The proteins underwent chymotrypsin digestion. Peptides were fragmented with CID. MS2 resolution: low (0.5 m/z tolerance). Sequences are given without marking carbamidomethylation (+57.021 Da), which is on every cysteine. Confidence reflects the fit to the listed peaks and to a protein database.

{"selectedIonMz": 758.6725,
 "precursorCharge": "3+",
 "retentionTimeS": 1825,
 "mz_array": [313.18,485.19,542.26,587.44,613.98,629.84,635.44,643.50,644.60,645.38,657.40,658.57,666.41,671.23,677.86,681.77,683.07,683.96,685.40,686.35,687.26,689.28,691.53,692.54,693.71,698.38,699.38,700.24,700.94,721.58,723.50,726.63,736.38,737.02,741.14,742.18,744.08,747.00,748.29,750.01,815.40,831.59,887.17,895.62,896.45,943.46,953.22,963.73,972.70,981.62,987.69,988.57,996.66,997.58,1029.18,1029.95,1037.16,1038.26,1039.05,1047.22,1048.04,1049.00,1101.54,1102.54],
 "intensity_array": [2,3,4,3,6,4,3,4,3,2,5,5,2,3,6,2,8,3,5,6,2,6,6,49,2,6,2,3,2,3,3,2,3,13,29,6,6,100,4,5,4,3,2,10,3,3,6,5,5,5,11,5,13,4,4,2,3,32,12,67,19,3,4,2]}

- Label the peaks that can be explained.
  * 313.18 = b3
* 485.19 = y4
* 587.44 = y10(2+)
* 700.24 = y6
* 815.40 = y7
* 895.62 = b17(2+)
* 943.46 = y8
* 987.69 = b19-18(2+)
* 996.66 = b19(2+)
* 1038.26 = b20-18(2+)
* 1047.22 = b20(2+)
* 1101.54 = b11
* 1102.54 = b11 13C

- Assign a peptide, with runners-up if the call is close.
  ALQSGNSQESVTEQDSKDSTY, probability 99%

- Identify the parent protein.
  Immunoglobulin kappa constant (IGKC, P01834), residues 46 to 66 (other genes whose proteins hold it: 1).